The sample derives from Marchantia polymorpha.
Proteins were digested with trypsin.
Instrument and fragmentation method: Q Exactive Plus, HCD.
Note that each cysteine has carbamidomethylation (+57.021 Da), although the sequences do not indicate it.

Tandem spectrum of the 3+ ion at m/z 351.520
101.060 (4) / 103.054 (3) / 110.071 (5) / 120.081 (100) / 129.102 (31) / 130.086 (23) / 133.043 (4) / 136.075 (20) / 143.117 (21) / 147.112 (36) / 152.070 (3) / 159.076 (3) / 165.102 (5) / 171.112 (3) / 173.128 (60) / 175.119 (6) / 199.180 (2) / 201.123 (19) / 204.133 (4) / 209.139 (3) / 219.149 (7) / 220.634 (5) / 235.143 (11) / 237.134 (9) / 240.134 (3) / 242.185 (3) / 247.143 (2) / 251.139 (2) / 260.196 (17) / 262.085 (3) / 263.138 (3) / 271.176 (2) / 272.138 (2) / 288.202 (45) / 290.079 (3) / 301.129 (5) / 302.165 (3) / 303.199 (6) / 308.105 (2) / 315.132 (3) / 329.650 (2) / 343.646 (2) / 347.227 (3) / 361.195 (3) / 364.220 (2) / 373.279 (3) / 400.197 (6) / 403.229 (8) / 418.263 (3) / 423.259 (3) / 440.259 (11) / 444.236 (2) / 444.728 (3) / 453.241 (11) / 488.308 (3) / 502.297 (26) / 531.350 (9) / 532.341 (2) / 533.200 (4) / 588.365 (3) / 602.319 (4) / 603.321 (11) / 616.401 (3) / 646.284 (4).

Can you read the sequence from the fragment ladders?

The precursor m/z of 351.520 at charge 3+ translates to a neutral mass of 1051.538 Da.

For the y series, read from the C-terminus and start from water plus a proton (19.018):
y1 147.112: +128.094 = K
y2 260.196: +113.084 = L/I
y3 373.279: +113.083 = L/I
y4 488.308: +115.029 = D
y5 616.401: +128.093 = K
Spacing between the final y ion and MH+: 436.14 = a gap, left open

That gives [436.14 Da]KDLLK; these steps do not settle the rest. Each L may be isoleucine.

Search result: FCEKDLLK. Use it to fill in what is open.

The gap of 436.14 is FC[+57.0215]E, calculated 436.142.
Peptide mass: 1051.537 Da (calculated).

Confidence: secure, 99%
Assigned peaks:
ion	m/z
imm F	120.081
y_1	147.112
y_1-H2O	129.102
y_1-NH3	130.086
y_2	260.196
y_7^2	453.241
int CEKD	533.200
imm C(cam)	133.043
y_4	488.308
y_3	373.279
y_5	616.401
y_7-NH3^2	444.728
y_2-H2O	242.185
y_6-H2O^2	364.220
y_7-H2O^2	444.236
b_2	308.105